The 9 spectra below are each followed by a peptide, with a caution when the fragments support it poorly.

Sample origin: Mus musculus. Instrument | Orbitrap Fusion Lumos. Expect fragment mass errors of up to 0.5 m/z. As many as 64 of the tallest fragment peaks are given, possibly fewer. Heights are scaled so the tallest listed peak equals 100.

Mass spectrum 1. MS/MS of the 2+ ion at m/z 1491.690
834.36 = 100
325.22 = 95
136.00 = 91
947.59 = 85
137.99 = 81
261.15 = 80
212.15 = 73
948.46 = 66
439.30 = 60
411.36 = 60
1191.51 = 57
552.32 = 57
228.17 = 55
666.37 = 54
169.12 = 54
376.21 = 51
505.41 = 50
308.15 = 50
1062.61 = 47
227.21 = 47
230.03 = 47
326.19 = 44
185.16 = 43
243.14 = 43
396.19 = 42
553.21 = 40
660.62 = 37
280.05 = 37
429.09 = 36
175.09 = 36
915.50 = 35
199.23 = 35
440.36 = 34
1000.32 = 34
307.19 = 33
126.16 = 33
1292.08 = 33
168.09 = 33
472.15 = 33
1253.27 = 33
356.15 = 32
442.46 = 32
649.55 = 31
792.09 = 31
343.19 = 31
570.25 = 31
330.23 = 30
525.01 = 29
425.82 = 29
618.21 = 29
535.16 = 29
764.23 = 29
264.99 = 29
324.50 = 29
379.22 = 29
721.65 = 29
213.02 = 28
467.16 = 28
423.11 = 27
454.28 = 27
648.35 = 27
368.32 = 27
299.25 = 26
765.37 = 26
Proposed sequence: none found

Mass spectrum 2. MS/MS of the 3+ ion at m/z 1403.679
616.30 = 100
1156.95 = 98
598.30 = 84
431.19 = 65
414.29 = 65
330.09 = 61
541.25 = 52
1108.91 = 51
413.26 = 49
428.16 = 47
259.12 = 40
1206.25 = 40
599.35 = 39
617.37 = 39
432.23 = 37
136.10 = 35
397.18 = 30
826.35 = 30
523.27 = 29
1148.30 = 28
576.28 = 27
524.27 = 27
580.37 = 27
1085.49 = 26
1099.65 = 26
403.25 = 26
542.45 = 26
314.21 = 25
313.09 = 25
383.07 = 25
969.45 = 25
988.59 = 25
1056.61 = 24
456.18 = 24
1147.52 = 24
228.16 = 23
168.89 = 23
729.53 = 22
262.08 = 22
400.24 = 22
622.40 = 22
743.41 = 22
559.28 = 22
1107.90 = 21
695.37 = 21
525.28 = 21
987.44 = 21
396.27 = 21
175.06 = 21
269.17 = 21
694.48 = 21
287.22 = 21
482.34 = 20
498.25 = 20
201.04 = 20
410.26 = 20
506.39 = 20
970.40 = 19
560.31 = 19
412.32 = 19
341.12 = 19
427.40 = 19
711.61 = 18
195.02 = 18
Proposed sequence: not identified

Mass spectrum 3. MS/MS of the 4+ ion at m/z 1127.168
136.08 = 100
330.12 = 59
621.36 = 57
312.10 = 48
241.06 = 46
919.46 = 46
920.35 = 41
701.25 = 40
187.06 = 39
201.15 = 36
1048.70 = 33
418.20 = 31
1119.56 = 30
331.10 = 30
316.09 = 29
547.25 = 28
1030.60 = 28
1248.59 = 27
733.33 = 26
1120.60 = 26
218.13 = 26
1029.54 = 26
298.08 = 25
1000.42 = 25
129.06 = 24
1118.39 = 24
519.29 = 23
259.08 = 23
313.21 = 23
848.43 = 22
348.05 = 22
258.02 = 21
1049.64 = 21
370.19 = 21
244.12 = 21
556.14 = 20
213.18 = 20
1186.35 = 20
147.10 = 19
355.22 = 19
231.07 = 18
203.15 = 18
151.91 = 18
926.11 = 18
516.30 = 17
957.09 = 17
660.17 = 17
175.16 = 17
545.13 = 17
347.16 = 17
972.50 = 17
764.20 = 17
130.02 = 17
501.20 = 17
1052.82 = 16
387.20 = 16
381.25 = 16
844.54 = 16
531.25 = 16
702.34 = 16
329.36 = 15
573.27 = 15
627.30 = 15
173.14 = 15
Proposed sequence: unknown

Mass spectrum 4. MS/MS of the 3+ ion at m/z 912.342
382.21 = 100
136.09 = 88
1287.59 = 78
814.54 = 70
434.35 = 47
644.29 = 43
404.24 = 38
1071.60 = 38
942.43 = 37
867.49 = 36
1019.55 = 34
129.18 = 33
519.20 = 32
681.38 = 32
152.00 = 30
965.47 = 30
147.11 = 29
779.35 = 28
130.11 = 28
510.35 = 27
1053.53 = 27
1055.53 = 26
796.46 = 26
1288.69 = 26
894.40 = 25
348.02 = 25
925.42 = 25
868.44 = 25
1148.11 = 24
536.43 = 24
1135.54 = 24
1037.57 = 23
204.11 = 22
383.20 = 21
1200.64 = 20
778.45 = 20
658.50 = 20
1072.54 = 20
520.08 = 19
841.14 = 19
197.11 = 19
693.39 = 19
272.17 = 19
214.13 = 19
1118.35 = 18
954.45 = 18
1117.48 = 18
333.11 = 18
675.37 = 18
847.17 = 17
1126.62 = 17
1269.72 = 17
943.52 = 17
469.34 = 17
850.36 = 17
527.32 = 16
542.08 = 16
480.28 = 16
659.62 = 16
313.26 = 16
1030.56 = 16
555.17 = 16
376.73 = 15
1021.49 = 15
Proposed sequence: GRVS[+79.9663]PSDADSTVSEES[+79.9663]S[+79.9663]ERDAGEK 35%; else GRVS[+79.9663]PSDADSTVS[+79.9663]EESS[+79.9663]ERDAGEK 30%; else GRVS[+79.9663]PSDADSTVS[+79.9663]EES[+79.9663]SERDAGEK 25%
The peaks do not settle the modification site.
Explained peaks (first sequence): 382.21 -> b4-H3PO4; 434.35 -> b9-H3PO4^2; 404.24 -> y4; 867.49 -> b9-H3PO4; 129.18 -> y1-H2O; 519.20 -> y5; 681.38 -> b7-H3PO4; 965.47 -> b9; 147.11 -> y1; 779.35 -> b7; 1055.53 -> b11-H3PO4; 894.40 -> y16-H3PO4^2; 868.44 -> b9-H3PO4 13C; 1135.54 -> b11-H2O; 383.20 -> b4-H3PO4 13C; 197.11 -> b2-NH3; 693.39 -> y12-H3PO4^2; 214.13 -> b2; 954.45 -> b10-H3PO4; 1117.48 -> b20-H3PO4^2; 333.11 -> y3; 675.37 -> y6; 850.36 -> b8; 480.28 -> b4; 313.26 -> b3; 376.73 -> b8-H3PO4^2

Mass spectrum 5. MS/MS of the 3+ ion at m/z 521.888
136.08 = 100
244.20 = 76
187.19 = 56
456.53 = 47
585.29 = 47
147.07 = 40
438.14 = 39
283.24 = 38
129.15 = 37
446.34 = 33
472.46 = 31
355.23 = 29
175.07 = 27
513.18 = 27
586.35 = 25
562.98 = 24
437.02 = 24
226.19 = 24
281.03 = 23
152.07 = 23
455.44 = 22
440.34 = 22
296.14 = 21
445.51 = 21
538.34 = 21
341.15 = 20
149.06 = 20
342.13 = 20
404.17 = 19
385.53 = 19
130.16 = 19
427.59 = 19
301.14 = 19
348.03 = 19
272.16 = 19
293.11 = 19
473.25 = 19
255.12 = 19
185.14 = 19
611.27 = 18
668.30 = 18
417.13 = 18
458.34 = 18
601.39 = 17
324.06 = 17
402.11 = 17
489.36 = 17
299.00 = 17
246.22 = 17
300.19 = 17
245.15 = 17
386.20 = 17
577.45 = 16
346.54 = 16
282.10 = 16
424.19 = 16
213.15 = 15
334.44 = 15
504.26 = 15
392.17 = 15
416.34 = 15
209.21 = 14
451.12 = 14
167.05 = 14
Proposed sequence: TIRS[+79.9663]PYT[+79.9663]PDEPK 90%; else T[+79.9663]IRSPYT[+79.9663]PDEPK 5%
The peaks do not settle the modification site.
Explained peaks (first sequence): 136.08 -> immonium Y; 244.20 -> y2; 187.19 -> a2; 585.29 -> y5; 147.07 -> y1; 129.15 -> y1-H2O; 440.34 -> b4-H3PO4; 538.34 -> b4; 489.36 -> precursor-H3PO4^3

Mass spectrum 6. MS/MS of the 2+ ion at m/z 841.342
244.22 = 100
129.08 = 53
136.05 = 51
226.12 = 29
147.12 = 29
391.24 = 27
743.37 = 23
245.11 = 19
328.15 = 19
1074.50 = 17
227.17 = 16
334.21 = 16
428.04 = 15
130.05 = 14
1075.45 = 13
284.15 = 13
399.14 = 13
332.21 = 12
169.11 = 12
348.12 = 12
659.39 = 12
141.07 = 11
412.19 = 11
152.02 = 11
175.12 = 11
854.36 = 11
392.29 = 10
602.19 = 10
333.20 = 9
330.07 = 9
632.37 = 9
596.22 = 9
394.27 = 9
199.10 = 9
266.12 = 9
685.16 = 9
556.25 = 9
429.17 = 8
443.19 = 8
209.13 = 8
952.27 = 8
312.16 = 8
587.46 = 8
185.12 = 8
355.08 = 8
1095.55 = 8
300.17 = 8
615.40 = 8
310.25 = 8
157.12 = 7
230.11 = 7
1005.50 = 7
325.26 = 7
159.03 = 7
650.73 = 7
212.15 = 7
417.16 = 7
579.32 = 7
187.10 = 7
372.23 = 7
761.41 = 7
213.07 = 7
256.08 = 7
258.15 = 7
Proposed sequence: S[+79.9663]VDKS[+79.9663]DEELQFPK 99%
Explained peaks: 244.22 -> y2; 129.08 -> y1-H2O; 226.12 -> y2-H2O; 147.12 -> y1; 391.24 -> y3; 743.37 -> y6-H2O; 1074.50 -> y9-H3PO4; 1075.45 -> y9-H3PO4 13C; 284.15 -> b3-H3PO4; 169.11 -> b2-H3PO4; 659.39 -> y11-H3PO4^2 or b5-H2O; 412.19 -> b4-H3PO4; 392.29 -> y3 13C; 632.37 -> y5; 952.27 -> b8-H3PO4; 615.40 -> y5-NH3; 1005.50 -> y8; 650.73 -> y10^2; 579.32 -> b5-H3PO4; 372.23 -> y6-H2O^2; 761.41 -> y6

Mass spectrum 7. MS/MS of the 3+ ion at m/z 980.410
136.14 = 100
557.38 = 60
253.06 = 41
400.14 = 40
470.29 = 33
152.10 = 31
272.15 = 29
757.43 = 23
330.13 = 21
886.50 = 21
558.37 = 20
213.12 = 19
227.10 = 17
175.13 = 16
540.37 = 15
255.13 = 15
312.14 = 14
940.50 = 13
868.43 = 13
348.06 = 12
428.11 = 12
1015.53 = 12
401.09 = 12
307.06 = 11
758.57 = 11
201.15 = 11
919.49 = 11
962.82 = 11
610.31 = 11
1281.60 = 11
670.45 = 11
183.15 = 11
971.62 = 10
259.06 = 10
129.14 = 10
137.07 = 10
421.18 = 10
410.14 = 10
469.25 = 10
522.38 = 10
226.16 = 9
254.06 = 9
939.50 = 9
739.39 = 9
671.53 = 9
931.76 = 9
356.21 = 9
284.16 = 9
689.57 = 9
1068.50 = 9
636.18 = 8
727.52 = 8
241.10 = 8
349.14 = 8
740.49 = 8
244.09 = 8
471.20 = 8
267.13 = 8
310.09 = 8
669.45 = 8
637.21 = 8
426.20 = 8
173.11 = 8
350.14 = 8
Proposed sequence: DHFPIEEAEEEDTS[+79.9663]SQEESISPTPR 35%; else DHFPIEEAEEEDTSS[+79.9663]QEESISPTPR 30%; else DHFPIEEAEEEDT[+79.9663]SSQEESISPTPR 30%
The peaks do not settle the modification site.
Explained peaks (first sequence): 557.38 -> y5; 253.06 -> b2; 400.14 -> b3; 470.29 -> y4; 272.15 -> y2; 757.43 -> y7; 886.50 -> y8; 558.37 -> y5 13C; 175.13 -> y1; 255.13 -> y2-NH3; 868.43 -> b7; 1015.53 -> y9; 401.09 -> b3 13C; 758.57 -> y7 13C; 962.82 -> b16^2; 610.31 -> b5; 670.45 -> y6; 469.25 -> a4; 939.50 -> b8; 739.39 -> b6; 356.21 -> y3-NH3; 1068.50 -> b9; 471.20 -> y4 13C

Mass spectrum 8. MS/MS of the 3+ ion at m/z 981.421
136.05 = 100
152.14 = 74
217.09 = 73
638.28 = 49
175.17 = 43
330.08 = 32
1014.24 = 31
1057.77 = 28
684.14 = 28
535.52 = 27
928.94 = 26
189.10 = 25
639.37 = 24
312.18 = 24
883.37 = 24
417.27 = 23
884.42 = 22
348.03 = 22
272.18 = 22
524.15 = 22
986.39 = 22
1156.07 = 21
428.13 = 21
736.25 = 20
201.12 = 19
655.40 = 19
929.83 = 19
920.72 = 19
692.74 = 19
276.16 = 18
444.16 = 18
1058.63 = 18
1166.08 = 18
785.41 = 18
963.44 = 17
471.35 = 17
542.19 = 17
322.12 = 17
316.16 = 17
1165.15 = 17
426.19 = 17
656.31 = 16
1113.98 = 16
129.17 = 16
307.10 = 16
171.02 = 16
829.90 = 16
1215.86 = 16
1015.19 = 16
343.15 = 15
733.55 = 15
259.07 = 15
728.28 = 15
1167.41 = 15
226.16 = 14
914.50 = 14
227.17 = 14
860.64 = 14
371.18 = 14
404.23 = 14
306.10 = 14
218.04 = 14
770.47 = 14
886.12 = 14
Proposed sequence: not identified

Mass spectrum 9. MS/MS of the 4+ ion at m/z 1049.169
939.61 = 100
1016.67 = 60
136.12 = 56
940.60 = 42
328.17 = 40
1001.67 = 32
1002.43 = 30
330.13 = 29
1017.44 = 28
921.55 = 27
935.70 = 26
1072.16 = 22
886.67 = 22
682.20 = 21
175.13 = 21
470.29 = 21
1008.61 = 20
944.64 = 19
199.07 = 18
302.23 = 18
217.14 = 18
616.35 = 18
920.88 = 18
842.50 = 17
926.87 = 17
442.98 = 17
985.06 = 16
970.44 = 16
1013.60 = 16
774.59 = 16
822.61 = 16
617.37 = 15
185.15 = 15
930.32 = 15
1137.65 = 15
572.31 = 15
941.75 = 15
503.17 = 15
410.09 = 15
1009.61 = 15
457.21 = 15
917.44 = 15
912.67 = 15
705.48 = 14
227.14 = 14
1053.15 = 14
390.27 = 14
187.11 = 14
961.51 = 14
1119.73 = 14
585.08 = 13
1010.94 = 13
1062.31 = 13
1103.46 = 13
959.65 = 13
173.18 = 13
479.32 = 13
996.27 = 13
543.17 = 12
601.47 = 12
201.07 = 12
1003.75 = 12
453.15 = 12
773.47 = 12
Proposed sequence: unidentified